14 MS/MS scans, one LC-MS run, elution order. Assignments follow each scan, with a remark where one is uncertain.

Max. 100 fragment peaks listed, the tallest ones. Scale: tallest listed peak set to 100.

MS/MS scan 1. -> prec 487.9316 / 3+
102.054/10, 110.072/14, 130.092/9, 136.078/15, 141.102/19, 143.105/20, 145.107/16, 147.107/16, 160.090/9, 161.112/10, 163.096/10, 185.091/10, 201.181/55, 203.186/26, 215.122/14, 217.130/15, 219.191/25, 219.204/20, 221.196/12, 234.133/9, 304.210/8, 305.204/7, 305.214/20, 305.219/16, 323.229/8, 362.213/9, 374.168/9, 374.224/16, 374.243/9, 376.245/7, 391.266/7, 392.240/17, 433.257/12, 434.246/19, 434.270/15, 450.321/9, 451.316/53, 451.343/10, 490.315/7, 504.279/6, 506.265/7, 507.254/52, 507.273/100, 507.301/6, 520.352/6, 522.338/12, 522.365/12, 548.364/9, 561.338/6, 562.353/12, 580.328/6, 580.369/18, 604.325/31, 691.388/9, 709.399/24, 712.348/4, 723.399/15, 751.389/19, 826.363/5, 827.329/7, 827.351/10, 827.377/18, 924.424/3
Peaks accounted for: 102.05 imm E, 305.21 intact tag, 374.17 PFE internal, 392.24 b(1)+, 451.32 y(1)+, 507.27 b(2)+, 562.35 y(2)-H2O+, 580.37 y(2)+, 604.33 b(3)+, 691.39 y(3)-H2O+, 709.40 y(3)+, 723.40 a(4)+, 751.39 b(4)+
Possible identities: {"[iTRAQ8plex]-SDPFEEK[iTRAQ8plex] isolated at M+2": 0.99}

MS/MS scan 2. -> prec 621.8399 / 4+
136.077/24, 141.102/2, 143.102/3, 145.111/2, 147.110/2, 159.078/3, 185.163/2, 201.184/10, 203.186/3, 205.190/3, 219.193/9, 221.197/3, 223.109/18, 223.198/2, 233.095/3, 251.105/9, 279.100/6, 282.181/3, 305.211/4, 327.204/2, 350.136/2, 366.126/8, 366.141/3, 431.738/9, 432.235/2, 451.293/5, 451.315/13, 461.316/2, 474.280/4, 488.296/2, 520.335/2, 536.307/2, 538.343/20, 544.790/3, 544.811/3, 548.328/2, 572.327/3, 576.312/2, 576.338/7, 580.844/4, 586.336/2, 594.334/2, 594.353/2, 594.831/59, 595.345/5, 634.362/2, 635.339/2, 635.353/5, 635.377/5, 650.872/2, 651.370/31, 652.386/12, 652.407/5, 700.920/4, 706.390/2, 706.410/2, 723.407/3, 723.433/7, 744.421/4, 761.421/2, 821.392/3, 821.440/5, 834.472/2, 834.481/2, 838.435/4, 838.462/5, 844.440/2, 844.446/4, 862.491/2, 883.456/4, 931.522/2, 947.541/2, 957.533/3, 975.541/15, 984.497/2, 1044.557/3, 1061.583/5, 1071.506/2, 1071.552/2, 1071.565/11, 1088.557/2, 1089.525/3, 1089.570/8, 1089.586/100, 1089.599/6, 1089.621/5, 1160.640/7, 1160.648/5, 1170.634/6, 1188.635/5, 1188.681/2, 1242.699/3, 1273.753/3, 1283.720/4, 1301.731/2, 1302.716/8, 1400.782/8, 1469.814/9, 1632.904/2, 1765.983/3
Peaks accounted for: -
Possible identities: no reliable match

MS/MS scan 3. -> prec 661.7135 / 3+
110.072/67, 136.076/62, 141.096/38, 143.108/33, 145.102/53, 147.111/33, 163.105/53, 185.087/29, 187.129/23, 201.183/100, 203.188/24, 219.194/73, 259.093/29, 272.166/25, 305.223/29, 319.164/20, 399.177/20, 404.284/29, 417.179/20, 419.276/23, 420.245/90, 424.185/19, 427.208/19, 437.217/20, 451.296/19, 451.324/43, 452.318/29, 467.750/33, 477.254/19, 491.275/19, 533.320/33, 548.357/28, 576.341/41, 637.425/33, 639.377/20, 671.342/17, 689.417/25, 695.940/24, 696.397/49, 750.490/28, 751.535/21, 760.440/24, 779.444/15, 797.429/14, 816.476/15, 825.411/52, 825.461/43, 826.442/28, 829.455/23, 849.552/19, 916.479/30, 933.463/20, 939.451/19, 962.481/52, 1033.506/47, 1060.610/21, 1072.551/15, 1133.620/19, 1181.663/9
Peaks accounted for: 110.07 imm H, 136.08 imm Y, 420.25 b(1)+, 437.22 EHAV internal, 451.32 y(1)+, 533.32 b(2)+, 637.43 y(3)+, 696.40 b(3)+, 750.49 y(4)+, 962.48 b(5)+, 1033.51 b(6)+
Possible identities: {"[iTRAQ8plex]-DIYEHAVVLSVK[iTRAQ8plex] isolated at M+2": 0.98}

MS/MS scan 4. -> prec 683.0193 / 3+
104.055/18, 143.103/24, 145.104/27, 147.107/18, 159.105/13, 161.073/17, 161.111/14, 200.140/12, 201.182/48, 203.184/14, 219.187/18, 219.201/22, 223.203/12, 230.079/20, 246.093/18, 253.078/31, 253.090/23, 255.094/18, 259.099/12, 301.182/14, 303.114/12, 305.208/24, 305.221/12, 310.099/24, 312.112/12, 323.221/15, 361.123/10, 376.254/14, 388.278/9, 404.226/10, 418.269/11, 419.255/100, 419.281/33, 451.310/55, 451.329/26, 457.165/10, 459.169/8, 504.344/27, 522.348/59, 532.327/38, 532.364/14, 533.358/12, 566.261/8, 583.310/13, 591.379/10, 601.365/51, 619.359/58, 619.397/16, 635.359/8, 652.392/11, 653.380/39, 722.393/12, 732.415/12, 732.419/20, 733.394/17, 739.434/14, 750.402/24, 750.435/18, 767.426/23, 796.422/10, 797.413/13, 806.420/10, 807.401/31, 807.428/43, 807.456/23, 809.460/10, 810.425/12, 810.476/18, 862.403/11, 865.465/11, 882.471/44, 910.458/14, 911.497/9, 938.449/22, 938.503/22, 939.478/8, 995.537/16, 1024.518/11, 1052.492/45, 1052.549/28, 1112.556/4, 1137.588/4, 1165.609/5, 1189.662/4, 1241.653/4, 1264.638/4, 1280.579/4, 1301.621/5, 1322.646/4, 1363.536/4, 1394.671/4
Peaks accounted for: 104.06 imm M, 305.21 intact tag, 419.26 b(1)+, 451.31 y(1)+, 504.34 a(2)+, 522.35 y(2)+, 532.33 b(2)+, 591.38 a(3)+, 601.37 b(3)-H2O+, 619.36 b(3)+, 653.38 y(3)+, 732.42 b(4)-H2O+, 733.39 b(4)-NH3+, 750.40 b(4)+, 767.43 y(4)+, 807.43 b(5)+, 882.47 y(5)+, 938.45 b(6)+, 995.54 y(6)+, 1052.49 b(7)+, 1137.59 a(8)+, 1165.61 b(8)+, 1394.67 b(10)+
Possible identities: {"[iTRAQ8plex]-NISMGMNLN[Deamidated]NMAK[iTRAQ8plex]": 0.80, "[iTRAQ8plex]-NISMGMNLNN[Deamidated]MAK[iTRAQ8plex]": 0.05, "[iTRAQ8plex]-NISMGMNLNNMAK[iTRAQ8plex] isolated at M+1": 0.05}

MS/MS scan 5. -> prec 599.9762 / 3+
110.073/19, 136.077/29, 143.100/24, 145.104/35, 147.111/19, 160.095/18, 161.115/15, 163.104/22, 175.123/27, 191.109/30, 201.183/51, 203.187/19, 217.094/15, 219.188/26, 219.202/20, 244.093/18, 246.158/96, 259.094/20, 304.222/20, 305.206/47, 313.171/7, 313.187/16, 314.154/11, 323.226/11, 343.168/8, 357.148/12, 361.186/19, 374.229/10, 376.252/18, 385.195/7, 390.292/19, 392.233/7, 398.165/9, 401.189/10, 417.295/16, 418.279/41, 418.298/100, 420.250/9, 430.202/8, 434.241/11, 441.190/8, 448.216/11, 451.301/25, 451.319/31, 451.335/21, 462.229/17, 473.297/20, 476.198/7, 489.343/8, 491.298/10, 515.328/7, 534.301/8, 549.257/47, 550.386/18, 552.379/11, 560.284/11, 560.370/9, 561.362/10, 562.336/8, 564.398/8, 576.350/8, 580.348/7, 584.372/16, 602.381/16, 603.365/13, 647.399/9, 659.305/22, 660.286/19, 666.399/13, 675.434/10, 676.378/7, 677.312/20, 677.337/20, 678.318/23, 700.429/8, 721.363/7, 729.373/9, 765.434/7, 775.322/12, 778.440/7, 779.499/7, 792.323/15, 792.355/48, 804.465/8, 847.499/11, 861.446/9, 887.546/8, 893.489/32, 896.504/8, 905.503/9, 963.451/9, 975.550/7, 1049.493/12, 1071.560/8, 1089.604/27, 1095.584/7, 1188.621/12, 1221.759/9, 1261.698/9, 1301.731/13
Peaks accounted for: 246.16 y(2)+, 343.17 y(3)-H2O+, 361.19 y(3)+, 418.30 b(1)+, 462.23 y(4)+, 549.26 y(5)+, 584.37 b(3)-H2O+, 602.38 b(3)+, 660.29 y(6)-H2O+, 678.32 y(6)+, 775.32 y(7)-NH3+, 792.36 y(7)+, 893.49 b(6)+, 1049.49 y(10)+
Possible identities: {"[iTRAQ8plex]-IPSFSGLNQ[Deamidated]STDAR": 0.70, "[iTRAQ8plex]-IPSFSGLN[Deamidated]QSTDAR": 0.30}

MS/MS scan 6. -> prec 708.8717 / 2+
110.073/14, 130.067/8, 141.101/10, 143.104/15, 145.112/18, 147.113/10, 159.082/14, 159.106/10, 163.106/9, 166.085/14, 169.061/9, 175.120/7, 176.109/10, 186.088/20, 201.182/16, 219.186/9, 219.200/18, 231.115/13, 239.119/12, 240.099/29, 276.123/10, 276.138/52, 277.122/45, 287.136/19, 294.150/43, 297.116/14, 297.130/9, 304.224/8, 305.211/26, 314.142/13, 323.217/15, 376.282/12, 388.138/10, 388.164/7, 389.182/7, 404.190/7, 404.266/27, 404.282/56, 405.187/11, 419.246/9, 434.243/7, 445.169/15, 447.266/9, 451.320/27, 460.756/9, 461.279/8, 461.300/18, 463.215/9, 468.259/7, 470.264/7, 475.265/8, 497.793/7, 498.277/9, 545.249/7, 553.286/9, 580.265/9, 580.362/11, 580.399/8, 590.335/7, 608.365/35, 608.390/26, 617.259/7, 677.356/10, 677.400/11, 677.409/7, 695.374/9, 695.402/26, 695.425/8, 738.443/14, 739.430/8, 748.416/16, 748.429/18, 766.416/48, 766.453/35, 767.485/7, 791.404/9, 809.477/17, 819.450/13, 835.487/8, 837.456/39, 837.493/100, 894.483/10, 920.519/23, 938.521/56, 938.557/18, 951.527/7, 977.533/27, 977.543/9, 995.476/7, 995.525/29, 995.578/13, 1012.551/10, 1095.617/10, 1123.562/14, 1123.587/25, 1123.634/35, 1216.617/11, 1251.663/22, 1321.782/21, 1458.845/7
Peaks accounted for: 166.09 y(1)+, 277.12 y(2)-NH3+, 287.14 TGQ internal, 294.15 y(2)+, 305.21 intact tag, 314.14 GQQ internal, 376.28 a(1)+, 404.19 y(3)-H2O+, 404.28 b(1)+, 461.30 b(2)+, 580.27 y(5)+, 608.37 b(3)+, 677.40 b(4)-H2O+, 695.40 b(4)+, 738.44 a(5)+, 748.43 b(5)-H2O+, 766.45 b(5)+, 809.48 a(6)+, 837.49 b(6)+, 920.52 b(7)-H2O+, 938.52 b(7)+, 977.53 b(8)-H2O+, 995.48 y(10)-H2O+, 1123.59 b(9)+, 1251.66 b(10)+
Possible identities: {"[iTRAQ8plex]-VGFSAATGQQF": 0.99}

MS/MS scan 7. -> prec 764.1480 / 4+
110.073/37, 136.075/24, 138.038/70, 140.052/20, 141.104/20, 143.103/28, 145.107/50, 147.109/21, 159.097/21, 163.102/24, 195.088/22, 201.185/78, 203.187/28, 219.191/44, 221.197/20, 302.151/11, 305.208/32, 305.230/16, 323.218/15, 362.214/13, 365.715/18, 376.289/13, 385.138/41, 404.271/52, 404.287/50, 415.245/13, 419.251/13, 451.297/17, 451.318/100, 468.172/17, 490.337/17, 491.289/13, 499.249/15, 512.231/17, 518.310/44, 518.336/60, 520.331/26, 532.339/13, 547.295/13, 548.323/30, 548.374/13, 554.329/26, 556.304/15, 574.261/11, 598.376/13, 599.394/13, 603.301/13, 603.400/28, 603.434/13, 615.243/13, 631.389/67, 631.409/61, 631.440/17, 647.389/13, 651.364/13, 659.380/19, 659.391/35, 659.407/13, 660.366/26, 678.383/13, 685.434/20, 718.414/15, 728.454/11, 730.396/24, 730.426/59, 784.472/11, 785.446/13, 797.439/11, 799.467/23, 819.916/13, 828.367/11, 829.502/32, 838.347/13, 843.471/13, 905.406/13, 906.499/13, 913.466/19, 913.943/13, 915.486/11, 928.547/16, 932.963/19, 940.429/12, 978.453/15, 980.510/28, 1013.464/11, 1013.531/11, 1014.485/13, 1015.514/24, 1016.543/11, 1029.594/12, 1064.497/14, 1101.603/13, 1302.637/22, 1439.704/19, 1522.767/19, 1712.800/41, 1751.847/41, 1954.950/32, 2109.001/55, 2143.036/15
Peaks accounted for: 136.08 imm Y, 451.32 y(1)+, 598.38 y(2)+, 660.37 b(4)-H2O+, 678.38 b(4)+, 799.47 y(4)+, 906.50 b(6)+, 932.96 b(14)++, 1014.49 b(15)++, 1522.77 b(11)+, 1751.85 b(13)+
Possible identities: {"[iTRAQ8plex]-GTQSVEFSREPNN[Deamidated]LYNLNSFK[iTRAQ8plex]": 0.20, "[iTRAQ8plex]-GTQSVEFSREPN[Deamidated]NLYNLNSFK[iTRAQ8plex]": 0.15, "other": 0.65}

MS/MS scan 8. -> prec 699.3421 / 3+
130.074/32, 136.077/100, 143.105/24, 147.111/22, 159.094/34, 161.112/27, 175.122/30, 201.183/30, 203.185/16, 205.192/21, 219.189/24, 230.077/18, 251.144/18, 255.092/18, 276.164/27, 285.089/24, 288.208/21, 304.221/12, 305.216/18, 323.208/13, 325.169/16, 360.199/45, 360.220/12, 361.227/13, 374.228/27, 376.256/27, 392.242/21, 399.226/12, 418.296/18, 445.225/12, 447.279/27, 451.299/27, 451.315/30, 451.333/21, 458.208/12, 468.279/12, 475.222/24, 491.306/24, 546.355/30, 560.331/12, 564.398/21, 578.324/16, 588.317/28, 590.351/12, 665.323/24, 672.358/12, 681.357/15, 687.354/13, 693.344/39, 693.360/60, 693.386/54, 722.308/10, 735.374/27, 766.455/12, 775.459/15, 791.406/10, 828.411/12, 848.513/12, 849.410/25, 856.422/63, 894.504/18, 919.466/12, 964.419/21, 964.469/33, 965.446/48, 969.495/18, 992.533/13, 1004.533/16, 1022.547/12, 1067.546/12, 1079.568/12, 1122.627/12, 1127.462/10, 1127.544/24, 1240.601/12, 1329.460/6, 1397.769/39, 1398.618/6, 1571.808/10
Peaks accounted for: 136.08 imm Y, 360.20 y(3)+, 392.24 b(1)+, 458.21 y(4)-NH3+, 475.22 y(4)+, 491.31 b(2)+, 560.33 b(3)-H2O+, 588.32 y(5)+, 693.34 precursor-H2O+++, 693.36 b(4)+, 735.37 y(6)+, 849.41 y(7)+, 856.42 b(5)+, 969.50 b(6)+, 1240.60 y(10)+
Possible identities: {"[iTRAQ8plex]-SVSDYLYN[Deamidated]NFLN[Deamidated]GQR": 0.60, "[iTRAQ8plex]-SVSDYLYNNFLN[Deamidated]GQR isolated at M+1": 0.35}

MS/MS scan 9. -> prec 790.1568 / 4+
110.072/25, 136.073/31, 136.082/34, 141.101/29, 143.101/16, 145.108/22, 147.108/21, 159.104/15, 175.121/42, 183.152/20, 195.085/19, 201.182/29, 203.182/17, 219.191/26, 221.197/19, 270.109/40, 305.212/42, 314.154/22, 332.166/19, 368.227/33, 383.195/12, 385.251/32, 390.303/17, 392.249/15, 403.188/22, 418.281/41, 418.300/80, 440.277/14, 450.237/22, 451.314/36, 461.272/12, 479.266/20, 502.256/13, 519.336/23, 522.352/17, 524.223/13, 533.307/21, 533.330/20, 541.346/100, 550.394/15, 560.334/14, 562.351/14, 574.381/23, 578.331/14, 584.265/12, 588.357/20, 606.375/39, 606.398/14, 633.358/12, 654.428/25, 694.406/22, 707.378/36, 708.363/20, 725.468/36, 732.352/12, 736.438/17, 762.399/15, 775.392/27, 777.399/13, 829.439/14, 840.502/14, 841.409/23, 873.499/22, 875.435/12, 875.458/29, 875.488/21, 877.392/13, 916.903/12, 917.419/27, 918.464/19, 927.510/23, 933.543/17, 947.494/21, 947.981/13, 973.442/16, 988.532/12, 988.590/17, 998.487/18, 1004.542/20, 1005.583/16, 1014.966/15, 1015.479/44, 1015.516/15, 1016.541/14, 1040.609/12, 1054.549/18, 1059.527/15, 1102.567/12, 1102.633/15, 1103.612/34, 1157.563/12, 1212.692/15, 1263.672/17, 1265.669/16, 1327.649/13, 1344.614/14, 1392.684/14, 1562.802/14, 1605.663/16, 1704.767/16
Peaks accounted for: 110.07 imm H, 175.12 y(1)+, 305.21 intact tag, 368.23 y(3)-NH3+, 385.25 y(3)+, 392.25 b(1)+, 461.27 b(2)-H2O+, 541.35 y(5)+, 560.33 b(3)-H2O+, 654.43 y(6)+, 707.38 b(4)+, 725.47 y(7)+, 840.50 y(8)+, 916.90 b(14)++, 927.51 y(9)+, 973.44 b(15)++, 1014.97 b(16)-H2O++, 1015.48 b(16)-NH3++, 1040.61 y(10)+, 1212.69 y(12)+, 1704.77 b(13)+
Possible identities: {"[iTRAQ8plex]-SSVEPM[Oxidation]GEESDHVQITALSDALGVPIR": 0.80, "[iTRAQ8plex]-SSVEPMGEESDH[Oxidation]VQITALSDALGVPIR": 0.10, "[iTRAQ8plex]-SSVEP[Oxidation]MGEESDHVQITALSDALGVPIR": 0.10}

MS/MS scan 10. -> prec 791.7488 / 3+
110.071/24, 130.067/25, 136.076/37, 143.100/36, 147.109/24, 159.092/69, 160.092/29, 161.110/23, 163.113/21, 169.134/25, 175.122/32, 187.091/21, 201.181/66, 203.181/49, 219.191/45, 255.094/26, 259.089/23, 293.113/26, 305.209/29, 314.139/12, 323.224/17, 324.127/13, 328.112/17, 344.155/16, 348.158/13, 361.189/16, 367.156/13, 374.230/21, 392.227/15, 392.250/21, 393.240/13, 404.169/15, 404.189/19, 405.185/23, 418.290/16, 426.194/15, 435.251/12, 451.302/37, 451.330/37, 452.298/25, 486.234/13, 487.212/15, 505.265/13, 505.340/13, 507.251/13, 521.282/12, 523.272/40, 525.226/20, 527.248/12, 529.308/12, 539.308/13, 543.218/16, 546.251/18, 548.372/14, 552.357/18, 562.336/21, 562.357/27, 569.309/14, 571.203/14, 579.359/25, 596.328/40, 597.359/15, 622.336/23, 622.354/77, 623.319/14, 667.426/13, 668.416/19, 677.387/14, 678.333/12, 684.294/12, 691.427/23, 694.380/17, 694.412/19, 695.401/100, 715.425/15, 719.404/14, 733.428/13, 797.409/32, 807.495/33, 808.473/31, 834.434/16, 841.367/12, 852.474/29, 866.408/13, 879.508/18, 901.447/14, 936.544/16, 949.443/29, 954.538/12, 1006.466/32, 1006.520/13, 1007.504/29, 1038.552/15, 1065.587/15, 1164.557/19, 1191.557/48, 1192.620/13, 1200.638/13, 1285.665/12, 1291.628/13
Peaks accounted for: 159.09 imm W, 392.25 b(1)+, 505.27 b(2)-H2O+, 562.36 y(2)-NH3+, 622.35 b(3)+, 677.39 y(3)-NH3+, 694.41 y(3)+, 719.40 b(4)+, 807.50 y(4)+, 834.43 b(5)+, 949.44 b(6)+, 954.54 y(5)+, 1006.47 b(7)+, 1065.59 y(6)-NH3+, 1291.63 b(9)+
Possible identities: {"[iTRAQ8plex]-SMVPDDGWVQFLN[Deamidated]QK[iTRAQ8plex]": 0.60, "[iTRAQ8plex]-SMVPDDGWVQFLNQ[Deamidated]K[iTRAQ8plex]": 0.35}

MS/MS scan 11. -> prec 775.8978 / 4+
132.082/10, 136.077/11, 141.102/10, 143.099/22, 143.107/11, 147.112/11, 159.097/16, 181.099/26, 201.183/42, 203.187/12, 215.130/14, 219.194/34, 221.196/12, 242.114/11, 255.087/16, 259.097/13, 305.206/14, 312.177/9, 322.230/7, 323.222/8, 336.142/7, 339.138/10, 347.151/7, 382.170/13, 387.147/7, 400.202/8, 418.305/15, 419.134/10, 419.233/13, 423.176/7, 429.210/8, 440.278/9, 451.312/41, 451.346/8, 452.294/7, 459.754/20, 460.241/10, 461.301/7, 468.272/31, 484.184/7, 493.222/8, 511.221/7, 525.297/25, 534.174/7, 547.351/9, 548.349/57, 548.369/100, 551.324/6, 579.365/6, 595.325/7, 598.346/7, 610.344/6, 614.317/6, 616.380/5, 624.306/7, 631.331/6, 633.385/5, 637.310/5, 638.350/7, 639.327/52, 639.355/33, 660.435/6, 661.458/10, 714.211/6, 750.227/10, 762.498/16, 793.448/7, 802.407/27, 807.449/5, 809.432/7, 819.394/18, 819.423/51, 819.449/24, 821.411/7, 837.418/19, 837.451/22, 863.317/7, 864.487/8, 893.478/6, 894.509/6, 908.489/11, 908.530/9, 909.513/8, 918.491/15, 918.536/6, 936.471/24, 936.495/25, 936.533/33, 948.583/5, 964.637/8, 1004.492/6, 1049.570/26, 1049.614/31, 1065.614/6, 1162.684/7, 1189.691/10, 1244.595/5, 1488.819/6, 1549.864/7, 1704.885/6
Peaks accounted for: 136.08 imm Y, 242.11 PGS internal, 440.28 a(1)+, 451.31 y(1)+, 468.27 b(1)+, 525.30 b(2)+, 548.37 y(2)+, 661.46 y(3)+, 762.50 y(4)+, 819.42 b(5)-H2O+, 837.45 b(5)+, 918.49 b(6)-H2O+, 936.50 b(6)+, 948.58 y(5)+, 1049.61 b(7)+, 1162.68 b(8)+, 1189.69 y(8)+
Possible identities: {"[iTRAQ8plex]-YGNPTVILSEN[Deamidated]GMDDPGSWTLPK[iTRAQ8plex]": 0.50, "[iTRAQ8plex]-YGNPTVILSENGMDDPGSWTLPK[iTRAQ8plex] isolated at M+1": 0.40}

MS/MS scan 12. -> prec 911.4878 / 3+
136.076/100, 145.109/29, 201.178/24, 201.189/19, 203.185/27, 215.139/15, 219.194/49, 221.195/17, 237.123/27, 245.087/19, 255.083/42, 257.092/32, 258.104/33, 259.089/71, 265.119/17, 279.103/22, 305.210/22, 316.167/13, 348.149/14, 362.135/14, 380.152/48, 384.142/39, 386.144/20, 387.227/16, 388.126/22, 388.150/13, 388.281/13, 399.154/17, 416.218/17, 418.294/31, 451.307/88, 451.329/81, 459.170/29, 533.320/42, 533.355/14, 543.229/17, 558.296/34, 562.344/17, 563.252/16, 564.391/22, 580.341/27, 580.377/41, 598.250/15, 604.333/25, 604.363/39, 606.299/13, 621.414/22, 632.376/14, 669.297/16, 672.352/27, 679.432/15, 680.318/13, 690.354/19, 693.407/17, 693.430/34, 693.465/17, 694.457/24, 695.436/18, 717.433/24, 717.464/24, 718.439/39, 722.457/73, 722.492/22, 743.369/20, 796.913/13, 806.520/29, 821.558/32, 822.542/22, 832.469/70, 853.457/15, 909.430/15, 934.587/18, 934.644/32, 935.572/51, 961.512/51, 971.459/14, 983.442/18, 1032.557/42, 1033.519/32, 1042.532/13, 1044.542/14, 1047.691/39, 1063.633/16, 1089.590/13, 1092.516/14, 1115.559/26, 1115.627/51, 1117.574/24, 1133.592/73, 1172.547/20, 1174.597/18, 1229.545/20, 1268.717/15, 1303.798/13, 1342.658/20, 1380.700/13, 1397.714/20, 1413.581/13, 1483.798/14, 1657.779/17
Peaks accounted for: 305.21 intact tag, 533.32 b(2)+, 604.36 b(3)+, 679.43 y(3)+, 717.43 b(4)+, 832.47 b(5)+, 961.51 b(6)+, 1032.56 b(7)+
Possible identities: {"[iTRAQ8plex]-Q[Deamidated]VAIN[Deamidated]EAAMAVVAMNFSDIK[iTRAQ8plex]": 0.30, "other": 0.70}

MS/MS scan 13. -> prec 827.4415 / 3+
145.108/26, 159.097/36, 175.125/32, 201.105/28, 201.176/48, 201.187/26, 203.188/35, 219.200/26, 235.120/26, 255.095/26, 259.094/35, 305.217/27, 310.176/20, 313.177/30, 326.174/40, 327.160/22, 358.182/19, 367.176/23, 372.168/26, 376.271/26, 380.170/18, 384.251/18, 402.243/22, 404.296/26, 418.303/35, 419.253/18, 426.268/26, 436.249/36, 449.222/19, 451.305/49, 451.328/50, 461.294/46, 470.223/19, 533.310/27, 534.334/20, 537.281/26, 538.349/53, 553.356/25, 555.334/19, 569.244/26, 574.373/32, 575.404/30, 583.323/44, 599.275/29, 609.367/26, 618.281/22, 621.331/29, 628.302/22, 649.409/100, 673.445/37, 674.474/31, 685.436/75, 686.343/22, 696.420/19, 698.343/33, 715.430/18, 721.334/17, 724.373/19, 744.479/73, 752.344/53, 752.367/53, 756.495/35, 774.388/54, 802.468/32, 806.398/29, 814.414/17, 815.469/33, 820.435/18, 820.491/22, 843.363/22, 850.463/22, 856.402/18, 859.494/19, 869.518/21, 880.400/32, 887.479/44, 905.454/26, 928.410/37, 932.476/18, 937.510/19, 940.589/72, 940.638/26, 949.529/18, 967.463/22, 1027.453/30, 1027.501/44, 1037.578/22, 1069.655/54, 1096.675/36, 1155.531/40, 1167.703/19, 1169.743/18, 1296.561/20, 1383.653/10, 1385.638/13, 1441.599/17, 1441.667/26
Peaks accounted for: 402.24 y(4)+, 436.25 b(1)+, 555.33 a(2)+, 583.32 b(2)+, 685.44 y(7)+, 698.34 b(3)+, 928.41 b(5)+, 940.59 y(10)+, 1027.45 b(6)+, 1096.68 y(12)+, 1155.53 b(7)+, 1167.70 y(13)+, 1296.56 b(9)-NH3+, 1441.67 b(11)+
Possible identities: {"[iTRAQ8plex]-MFN[Deamidated]DDVQGTAGVAIAGLLGAVR": 0.99}

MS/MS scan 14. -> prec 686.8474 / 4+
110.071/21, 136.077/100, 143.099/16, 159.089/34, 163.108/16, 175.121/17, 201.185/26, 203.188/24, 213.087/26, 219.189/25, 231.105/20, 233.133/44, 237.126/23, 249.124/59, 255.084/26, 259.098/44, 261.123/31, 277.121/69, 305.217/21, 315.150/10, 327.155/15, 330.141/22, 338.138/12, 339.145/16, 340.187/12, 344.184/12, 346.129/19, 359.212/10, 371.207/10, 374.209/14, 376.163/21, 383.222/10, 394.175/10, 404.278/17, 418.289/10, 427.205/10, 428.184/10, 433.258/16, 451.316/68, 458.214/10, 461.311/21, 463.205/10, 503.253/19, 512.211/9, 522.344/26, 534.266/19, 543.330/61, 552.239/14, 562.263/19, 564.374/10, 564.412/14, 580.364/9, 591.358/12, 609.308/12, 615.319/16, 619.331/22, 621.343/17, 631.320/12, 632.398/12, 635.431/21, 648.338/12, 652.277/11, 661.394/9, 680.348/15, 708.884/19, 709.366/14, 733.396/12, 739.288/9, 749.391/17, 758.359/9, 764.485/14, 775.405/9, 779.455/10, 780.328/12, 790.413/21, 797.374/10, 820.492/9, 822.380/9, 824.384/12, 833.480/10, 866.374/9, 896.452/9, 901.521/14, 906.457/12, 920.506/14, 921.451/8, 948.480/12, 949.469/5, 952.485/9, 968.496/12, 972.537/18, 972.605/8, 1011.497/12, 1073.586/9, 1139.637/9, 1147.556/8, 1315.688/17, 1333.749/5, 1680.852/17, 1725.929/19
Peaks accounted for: 110.07 imm H, 136.08 imm Y, 159.09 imm W, 249.12 a(2)+, 277.12 b(2)+, 374.21 PYL internal, 451.32 y(1)+, 534.27 a(4)+, 562.26 b(4)+, 635.43 y(3)+, 708.88 y(10)++, 764.49 y(4)+, 790.41 y(11)++, 822.38 b(6)+, 896.45 y(13)-H2O++, 1147.56 b(19)++, 1680.85 y(12)+
Possible identities: {"FEVWPYLETYTEDVAHELAK[iTRAQ8plex]": 0.90}

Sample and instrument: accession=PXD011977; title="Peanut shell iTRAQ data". Taxonomy: Arachis hypogaea. Cleaved with trypsin. The experiment used TripleTOF 5600 as its mass spectrometer.